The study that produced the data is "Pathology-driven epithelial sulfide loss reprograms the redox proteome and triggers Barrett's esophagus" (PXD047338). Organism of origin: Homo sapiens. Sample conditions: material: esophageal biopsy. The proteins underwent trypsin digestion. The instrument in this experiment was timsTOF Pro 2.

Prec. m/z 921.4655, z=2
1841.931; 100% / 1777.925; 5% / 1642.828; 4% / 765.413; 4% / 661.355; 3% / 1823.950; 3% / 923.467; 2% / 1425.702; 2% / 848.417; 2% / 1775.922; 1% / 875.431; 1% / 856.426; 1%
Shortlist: {"KAHLM[+15.9949]EIQVN[+0.9840]GGTVAEK": "45%"}
Fragment matches:
661.355,y7
848.417,b16^2+
875.431,y9
1642.828,y15
1841.931,parent